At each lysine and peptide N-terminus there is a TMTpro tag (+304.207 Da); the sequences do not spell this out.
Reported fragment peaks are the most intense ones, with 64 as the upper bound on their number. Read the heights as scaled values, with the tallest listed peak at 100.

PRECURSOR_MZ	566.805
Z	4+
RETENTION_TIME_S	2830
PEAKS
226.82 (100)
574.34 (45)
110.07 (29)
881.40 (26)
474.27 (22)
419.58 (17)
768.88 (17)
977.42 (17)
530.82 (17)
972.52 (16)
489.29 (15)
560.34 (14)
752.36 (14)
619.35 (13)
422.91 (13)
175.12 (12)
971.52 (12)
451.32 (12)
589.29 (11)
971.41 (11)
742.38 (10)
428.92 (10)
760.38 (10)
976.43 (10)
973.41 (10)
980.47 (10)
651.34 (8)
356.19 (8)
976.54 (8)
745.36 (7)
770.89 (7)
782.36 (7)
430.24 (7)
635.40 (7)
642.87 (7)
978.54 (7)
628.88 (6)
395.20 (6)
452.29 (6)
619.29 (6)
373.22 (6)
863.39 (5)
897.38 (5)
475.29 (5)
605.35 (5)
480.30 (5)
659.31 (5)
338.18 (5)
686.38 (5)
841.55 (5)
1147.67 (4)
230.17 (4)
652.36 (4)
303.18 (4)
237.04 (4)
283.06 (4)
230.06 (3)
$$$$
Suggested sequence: RGITINTSHVEYDTPTR - 99%
Formula: C91[13C]7H159N27[15N]2O32
Intensity explained: 35%
Backbone bonds with an ion: 10 of 16
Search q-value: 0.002
Precursor neutral mass: 2263.191 Da
Order not fixed by the main ion series: R1-N6, P15-T16
Labelled peaks: y1 = 175.12, y3 = 373.22, y4 = 474.27, y5 = 589.29, y6 = 752.36, y7 = 881.40, y8 = 980.47, b6²⁺ = 480.30, b7²⁺ = 530.82, b8 = 1147.67, b8²⁺ = 574.34, b9²⁺ = 642.87, b9³⁺ = 428.92, y3-NH3 = 356.19, y7-H2O = 863.39, imm(H) = 110.07

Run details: Digestion enzyme: trypsin. The measurements were made on Orbitrap Fusion Lumos.